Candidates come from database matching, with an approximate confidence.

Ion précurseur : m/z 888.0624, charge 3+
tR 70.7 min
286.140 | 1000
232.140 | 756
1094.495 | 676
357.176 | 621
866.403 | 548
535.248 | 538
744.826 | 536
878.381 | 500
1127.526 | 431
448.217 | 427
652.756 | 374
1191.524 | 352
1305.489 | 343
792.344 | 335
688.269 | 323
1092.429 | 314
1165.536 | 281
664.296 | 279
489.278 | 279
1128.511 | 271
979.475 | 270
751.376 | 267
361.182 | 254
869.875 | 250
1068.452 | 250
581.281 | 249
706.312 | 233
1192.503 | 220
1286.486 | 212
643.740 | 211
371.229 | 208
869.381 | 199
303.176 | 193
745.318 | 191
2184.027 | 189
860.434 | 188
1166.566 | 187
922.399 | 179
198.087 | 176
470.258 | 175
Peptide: IGM[Oxidation]GGGAASSM[Oxidation]ATGTNTADLDFDSVQR
Match probability: 90%
Modifications: oxidation on M3 and oxidation on M11; Monoisotopic mass: 2661.1647 Da; Explained intensity: 19%; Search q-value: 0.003; Taxon: Cupriavidus metallidurans; Precursor neutral mass: 2661.165 Da; Stretches of unproven order: I1-T17, F22-D23, S24-V25, Q26-R27
Ion assignments: 303.176 y2, 489.278 y4, 751.376 y6, 866.403 y7, 979.475 y8, 1094.495 y9, 1165.536 y10

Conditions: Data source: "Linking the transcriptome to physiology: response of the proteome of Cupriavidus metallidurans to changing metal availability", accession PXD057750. Source organism: Cupriavidus metallidurans CH34. Sample details: medium: Tris-buffered mineral salt medium with sodium gluconate. enzyme=trypsin. Data were collected with HCD fragmentation on Orbitrap Exploris 480.